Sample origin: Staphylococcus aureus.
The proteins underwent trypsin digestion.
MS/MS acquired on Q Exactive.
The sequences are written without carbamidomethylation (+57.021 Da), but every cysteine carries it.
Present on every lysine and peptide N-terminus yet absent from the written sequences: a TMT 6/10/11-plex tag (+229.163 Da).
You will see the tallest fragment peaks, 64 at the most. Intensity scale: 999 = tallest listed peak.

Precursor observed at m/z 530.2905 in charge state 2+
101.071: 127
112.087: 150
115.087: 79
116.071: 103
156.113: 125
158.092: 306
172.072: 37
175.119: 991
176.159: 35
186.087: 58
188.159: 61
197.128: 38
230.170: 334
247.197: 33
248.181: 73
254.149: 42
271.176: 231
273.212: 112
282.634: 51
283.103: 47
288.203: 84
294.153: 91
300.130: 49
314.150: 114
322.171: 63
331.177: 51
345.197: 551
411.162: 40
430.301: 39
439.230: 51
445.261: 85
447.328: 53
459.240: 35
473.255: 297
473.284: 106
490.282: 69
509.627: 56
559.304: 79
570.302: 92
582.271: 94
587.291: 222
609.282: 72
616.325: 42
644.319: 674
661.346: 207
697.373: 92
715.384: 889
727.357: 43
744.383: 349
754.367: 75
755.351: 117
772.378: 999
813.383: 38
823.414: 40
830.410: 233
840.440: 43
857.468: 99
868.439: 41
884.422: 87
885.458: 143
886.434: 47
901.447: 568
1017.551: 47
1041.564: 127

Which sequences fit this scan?
DQNGQLR
Match confidence: very strong, 99%
Could also be: none found

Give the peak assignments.
772.378	b5+
175.119	y1+
715.384	y6+
644.319	b4+
345.197	b1+
744.383	a5+
230.170	intact tag
158.092	y1-NH3+
473.255	b2+
271.176	y2-NH3+
112.087	imm R-NH3
885.458	b6+
101.071	imm Q
755.351	b5-NH3+
473.284	y4+
857.468	a6+
570.302	y5-NH3+
445.261	a2+
288.203	y2+
559.304	a3+
754.367	b5-H2O+
186.087	GQ internal
300.130	QNG internal
616.325	a4+
868.439	b6-NH3+
172.072	NG internal

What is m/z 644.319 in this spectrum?
At m/z 644.319 the ion is b4+, which denotes the first 4 residues (DQNG), charge 1+.

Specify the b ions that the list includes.
b1, b2, b4, b5 and b6.

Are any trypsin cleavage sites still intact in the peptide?
There are none.

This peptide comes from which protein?
Mannose-6-phosphate isomerase (TMSFP482_25020, A0A5S9I5N8), residues 196 to 202; number of other genes with the same peptide: 3.